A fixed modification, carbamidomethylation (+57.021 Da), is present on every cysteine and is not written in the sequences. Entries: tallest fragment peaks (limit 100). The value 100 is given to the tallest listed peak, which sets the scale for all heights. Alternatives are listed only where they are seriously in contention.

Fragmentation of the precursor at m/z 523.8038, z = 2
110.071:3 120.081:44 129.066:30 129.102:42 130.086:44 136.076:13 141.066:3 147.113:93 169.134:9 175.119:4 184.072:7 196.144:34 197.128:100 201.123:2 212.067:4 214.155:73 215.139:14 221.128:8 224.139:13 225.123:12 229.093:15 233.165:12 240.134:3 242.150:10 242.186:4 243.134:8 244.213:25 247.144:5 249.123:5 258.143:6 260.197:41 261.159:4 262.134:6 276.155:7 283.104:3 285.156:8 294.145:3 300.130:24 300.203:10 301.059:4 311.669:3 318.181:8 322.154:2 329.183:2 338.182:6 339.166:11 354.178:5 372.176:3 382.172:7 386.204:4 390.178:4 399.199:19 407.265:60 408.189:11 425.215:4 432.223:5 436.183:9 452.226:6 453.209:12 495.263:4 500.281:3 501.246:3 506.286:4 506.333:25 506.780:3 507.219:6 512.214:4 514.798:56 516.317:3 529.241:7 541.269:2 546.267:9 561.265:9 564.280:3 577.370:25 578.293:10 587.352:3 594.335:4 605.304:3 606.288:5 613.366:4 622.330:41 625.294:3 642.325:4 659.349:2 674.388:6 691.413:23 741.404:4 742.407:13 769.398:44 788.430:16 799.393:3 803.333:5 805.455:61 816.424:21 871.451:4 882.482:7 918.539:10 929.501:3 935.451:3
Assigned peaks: y(1) (147.113), y(2) (260.197), y(3) (407.265), y(4) (506.333), y(5) (577.370), y(6) (691.413), y(7) (805.455), y(8) (918.539), b(2) (242.150), b(5) (541.269), y(1)-H2O (129.102), y(1)-NH3 (130.086), y(2)-H2O (242.186), y(6)-NH3 (674.388), y(7)-NH3 (788.430), b(2)-H2O (224.139), b(2)-NH3 (225.123), b(3)-H2O (338.182), b(3)-NH3 (339.166), b(4)-H2O (452.226), b(4)-NH3 (453.209), b(6)-H2O (622.330), b(7)-H2O (769.398), b(8)-H2O (882.482), a(2) (214.155), parent-H2O^2 (514.798), internal NN (229.093), internal FI-CO (233.165), internal VF (247.144), internal FI (261.159), internal NAV (285.156), internal NNA (300.130), internal AVF (318.181), internal NNAV (399.199), internal NAVF (432.223), immonium F (120.081)
ID: QINNAVFIK
Confidence in the match: 0.99
Modified residues: none
Formula: C48H79N13O13
Matched intensity: 63%
Backbone bonds with an ion: 8 of 8
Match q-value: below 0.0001
Observed mass: 1045.593 Da

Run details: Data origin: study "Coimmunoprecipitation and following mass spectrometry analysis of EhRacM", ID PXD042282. This sample is of Entamoeba histolytica HM-1:IMSS origin. The sample: strain: HM-1:IMSS; material: trophozoites; genotype: empty vector (pEhEx-HA mock); treatment: DSP crosslinking; medium: BIS medium; extract: anti-HA co-immunoprecipitation eluate. The digesting enzyme was trypsin. Mass spectrometer: Orbitrap Fusion Lumos.